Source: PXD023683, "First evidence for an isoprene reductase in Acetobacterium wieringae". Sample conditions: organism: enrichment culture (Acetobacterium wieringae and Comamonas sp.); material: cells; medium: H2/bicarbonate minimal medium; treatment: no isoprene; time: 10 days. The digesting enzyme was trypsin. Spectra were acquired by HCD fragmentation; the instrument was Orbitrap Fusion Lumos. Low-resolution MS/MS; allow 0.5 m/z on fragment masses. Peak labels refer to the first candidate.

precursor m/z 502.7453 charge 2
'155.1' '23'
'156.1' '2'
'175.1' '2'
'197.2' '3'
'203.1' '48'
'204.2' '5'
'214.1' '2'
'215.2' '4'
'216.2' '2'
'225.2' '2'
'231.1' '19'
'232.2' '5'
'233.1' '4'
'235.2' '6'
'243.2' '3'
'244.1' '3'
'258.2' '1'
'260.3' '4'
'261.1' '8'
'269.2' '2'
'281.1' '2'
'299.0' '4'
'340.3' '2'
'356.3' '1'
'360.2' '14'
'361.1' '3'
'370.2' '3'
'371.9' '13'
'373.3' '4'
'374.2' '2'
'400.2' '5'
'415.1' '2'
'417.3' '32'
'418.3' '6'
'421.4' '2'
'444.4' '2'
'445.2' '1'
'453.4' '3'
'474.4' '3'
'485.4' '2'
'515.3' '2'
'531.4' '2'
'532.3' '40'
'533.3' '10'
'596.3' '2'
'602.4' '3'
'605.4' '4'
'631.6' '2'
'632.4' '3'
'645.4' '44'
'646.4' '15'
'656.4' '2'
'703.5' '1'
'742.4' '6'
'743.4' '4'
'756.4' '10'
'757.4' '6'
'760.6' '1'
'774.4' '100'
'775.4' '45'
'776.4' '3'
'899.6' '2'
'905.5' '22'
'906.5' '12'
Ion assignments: 232.2 (y2 +GR) | 417.3 (y4 +GQ) | 532.3 (y5 +D) | 645.4 (y6 +I) | 774.4 (y7 +E) | 905.5 (y8 +M) | 453.4 (y8^2) | 231.1 (b2 +VM) | 215.2 (y2-NH3) | 400.2 (y4-NH3) | 515.3 (y5-NH3) | 203.1 (a2) | 360.2 (y3 or b3) | 756.4 (b7-NH3 or y7-H2O) | 418.3 (y4+i) | 533.3 (y5+i) | 646.4 (y6+i) | 775.4 (y7+i) | 906.5 (y8+i)
Candidate peptides:
1) VMEIDGQGR (99%)
Mass error: +0.4 ppm | Matched intensity: 73% | Backbone bonds with an ion: 6 of 8 | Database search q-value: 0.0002